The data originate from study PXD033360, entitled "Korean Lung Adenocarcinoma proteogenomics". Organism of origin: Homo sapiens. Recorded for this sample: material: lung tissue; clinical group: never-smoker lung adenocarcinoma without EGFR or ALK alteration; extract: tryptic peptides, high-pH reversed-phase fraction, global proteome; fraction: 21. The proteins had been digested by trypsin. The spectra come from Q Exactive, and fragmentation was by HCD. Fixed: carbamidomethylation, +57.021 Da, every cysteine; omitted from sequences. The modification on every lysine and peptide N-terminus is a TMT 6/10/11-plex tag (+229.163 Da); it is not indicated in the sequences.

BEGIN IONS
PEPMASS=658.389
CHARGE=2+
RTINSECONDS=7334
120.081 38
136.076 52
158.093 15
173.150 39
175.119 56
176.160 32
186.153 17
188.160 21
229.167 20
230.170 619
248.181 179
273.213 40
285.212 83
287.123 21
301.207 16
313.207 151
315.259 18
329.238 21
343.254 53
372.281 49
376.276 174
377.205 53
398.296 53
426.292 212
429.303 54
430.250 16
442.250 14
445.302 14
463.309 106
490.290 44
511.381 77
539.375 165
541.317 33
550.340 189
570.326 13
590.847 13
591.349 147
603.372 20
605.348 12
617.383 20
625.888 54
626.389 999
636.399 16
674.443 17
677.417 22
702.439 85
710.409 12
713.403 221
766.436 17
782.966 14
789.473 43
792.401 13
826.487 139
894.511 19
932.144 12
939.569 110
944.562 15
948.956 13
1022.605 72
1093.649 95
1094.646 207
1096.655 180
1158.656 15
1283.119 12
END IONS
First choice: M(+15.99)LIYSSK
P(correct): 0.80
Runners-up: M(+15.99)LLYSSK [0.15]
Mass alone cannot separate the I and L versions.
Peak assignments, taking the likeliest candidate: 136.076 is immonium Y; 230.170 is whole tag; 376.276 is y1+; 377.205 is b1+; 426.292 is b2-CH4SO+; 463.309 is y2+; 490.290 is b2+; 539.375 is b3-CH4SO+; 550.340 is y3+; 603.372 is b3+; 626.389 is parent-CH4SO++; 702.439 is b4-CH4SO+; 713.403 is y4+; 766.436 is b4+; 789.473 is b5-CH4SO+; 826.487 is y5+; 939.569 is y6+